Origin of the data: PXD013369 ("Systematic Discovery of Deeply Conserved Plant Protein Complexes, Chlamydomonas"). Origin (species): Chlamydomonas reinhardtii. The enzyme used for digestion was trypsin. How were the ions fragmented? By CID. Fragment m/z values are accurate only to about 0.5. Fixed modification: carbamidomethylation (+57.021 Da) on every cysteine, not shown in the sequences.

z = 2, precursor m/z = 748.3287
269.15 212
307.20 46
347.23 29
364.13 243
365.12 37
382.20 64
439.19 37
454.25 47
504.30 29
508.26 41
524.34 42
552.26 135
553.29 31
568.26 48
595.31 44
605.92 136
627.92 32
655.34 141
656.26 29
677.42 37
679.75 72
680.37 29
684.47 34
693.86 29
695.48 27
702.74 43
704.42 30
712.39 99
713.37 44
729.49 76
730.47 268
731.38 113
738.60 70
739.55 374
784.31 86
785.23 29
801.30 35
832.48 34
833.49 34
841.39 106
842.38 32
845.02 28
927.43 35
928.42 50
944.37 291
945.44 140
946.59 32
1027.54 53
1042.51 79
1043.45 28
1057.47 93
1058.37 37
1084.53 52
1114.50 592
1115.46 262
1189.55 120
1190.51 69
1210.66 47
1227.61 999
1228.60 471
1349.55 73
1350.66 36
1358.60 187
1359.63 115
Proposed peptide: HMLGLCESNFCK, firm
PTMs: only the fixed ones
Elemental formula: C62H98N18O19S3
Theoretical neutral mass: 1494.6418 Da
Error: +0.7 ppm
Protein's organism: Chlamydomonas reinhardtii
Fragment assignments: 307.20 [y2+]; 454.25 [y3+]; 568.26 [y4+]; 655.34 [y5+]; 784.31 [y6+]; 944.37 [y7+]; 1057.47 [y8+]; 1114.50 [y9+]; 1227.61 [y10+]; 1358.60 [y11+]; 269.15 [b2+]; 382.20 [b3+]; 439.19 [b4+]; 552.26 [b5+]; 712.39 [b6+]; 841.39 [b7+]; 928.42 [b8+]; 1042.51 [b9+]; 1189.55 [b10+]; 1349.55 [b11+]; 927.43 [y7-NH3+]; 364.13 [b3-H2O+]; 524.34 [a5+]; 739.55 [precursor-H2O++]; 365.12 [b3-H2O+ 13C]; 553.29 [b5+ 13C]; 656.26 [y5+ 13C]; 713.37 [b6+ 13C]; 785.23 [y6+ 13C]; 842.38 [b7+ 13C]; 945.44 [y7+ 13C]; 1043.45 [b9+ 13C]; 1058.37 [y8+ 13C]; 1115.46 [y9+ 13C]; 1190.51 [b10+ 13C]; 1228.60 [y10+ 13C]; 1350.66 [b11+ 13C]; 1359.63 [y11+ 13C]